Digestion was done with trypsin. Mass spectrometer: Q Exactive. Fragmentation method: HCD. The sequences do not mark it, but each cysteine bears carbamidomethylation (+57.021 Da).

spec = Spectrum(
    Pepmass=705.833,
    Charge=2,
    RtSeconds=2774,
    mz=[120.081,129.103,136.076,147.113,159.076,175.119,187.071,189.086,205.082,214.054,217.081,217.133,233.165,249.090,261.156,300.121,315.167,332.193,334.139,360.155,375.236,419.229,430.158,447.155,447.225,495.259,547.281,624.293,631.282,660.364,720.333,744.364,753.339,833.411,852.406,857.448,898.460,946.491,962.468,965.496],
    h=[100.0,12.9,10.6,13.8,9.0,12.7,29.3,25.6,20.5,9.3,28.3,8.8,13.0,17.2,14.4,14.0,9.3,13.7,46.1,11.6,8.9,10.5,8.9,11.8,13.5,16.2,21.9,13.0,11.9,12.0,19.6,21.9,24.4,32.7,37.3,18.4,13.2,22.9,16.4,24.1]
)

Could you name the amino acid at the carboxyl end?
Alanine (A).

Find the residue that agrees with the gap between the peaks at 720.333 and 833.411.
The gap is 113.078, which matches leucine or isoleucine (L/I), residue mass 113.084.

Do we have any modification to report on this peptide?
Yes. Mods: oxidation on M4.

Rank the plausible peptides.
SETM[+15.9949]ILRDPFDA
Confidence: confident, 99%
Lower-ranked matches: none in contention

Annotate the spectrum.
mz,ion
205.082,y2
720.333,y6
833.411,y7
946.491,y8
547.281,y9^2
217.081,b2
962.468,b8
187.071,y2-H2O
334.139,y3-H2O
300.121,b3-H2O
447.155,b4-H2O
898.460,b8-CH4SO
189.086,a2
249.090,int TM[+15.9949]
360.155,int DPF
120.081,imm F

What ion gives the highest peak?
It is imm F at m/z 120.081: the immonium ion of phenylalanine.

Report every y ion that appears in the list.
y2, y6, y7, y8 and y9.

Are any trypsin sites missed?
The peptide has 1, after R7.